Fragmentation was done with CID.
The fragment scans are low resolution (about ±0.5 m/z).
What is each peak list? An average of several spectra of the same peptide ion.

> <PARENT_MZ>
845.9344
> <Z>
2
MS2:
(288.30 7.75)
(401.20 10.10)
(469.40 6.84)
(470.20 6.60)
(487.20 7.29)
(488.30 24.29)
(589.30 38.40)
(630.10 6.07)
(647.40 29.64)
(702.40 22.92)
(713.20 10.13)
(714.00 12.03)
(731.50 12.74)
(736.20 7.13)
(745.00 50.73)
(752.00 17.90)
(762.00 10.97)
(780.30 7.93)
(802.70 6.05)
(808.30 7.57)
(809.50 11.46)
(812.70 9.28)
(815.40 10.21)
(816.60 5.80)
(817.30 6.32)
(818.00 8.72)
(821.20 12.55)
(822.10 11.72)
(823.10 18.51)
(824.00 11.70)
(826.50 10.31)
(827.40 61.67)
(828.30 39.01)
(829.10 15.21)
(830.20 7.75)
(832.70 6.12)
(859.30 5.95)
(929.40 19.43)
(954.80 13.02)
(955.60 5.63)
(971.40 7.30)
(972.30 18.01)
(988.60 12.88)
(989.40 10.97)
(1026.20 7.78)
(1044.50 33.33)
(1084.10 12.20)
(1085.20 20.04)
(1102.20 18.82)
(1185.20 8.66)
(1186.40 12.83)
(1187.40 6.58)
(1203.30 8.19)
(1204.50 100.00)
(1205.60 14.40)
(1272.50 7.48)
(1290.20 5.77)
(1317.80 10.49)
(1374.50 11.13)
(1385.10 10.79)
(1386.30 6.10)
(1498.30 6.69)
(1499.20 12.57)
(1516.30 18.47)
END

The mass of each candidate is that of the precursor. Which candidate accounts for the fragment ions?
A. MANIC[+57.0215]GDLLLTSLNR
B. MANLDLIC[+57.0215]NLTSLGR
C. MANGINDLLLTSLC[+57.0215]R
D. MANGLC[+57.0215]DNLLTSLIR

Answer: D (MANGLC[+57.0215]DNLLTSLIR).

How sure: 99%
Peak assignments: 288.30: y2, 401.20: y3, 488.30: y4, 589.30: y5, 702.40: y6, 815.40: y7, 929.40: y8, 1044.50: y9, 1204.50: y10, 1317.80: y11, 1374.50: y12, 745.00: y13++, 780.30: y14++, 487.20: b5, 647.40: b6, 762.00: b7, 1102.20: b10, 1203.30: b11, 630.10: b6-NH3, 859.30: b8-NH3, 971.40: b9-H2O, 972.30: b9-NH3, 1272.50: b12-H2O, 1186.40: b11-NH3 or y10-H2O, 816.60: y7 iso1, 1205.60: y10 iso1